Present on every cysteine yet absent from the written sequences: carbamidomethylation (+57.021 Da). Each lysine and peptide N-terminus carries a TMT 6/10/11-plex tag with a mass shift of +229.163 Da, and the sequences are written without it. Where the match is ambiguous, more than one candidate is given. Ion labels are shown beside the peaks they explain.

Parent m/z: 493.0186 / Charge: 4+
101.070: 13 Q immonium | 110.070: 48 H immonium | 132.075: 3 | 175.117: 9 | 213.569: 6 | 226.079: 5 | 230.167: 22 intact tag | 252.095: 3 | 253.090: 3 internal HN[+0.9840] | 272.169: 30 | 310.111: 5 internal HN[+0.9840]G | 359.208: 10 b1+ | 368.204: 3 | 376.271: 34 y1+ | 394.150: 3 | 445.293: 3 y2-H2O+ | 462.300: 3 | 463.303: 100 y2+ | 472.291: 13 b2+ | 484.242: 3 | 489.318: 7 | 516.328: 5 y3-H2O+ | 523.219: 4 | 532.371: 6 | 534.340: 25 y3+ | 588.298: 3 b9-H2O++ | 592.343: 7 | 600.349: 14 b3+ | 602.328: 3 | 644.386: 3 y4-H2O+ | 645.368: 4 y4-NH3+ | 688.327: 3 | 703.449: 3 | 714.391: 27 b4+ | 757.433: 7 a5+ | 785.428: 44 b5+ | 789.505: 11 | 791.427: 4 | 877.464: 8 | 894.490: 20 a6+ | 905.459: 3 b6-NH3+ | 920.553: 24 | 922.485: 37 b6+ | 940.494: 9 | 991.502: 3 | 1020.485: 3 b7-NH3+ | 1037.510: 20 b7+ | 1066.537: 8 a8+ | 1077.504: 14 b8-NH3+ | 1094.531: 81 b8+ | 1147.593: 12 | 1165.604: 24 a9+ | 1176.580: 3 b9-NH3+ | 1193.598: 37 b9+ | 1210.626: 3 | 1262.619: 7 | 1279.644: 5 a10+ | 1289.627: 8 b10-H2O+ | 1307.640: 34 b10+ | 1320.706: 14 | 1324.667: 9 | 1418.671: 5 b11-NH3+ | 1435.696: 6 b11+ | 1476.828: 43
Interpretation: ELQNAHN[+0.9840]GVNQASK [probable]
Modified residues: deamidation on N7; Mass error: +1.1 ppm; Intensity explained: 74%; Backbone bonds with an ion: 13 of 13; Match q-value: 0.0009; Protein's organism: Homo sapiens; Order taken from the database: none

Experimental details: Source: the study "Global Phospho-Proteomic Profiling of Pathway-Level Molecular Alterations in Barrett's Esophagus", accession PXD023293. Species sampled: Homo sapiens. Recorded for this sample: material: esophageal biopsy; multiplexed: Barrett's esophagus, paired adjacent normal and non-Barrett's control biopsies. Enzyme: trypsin. Tandem mass spectra were obtained on Q Exactive HF-X. Fragment peaks have been charge-reduced to 1+ wherever their charge could be determined.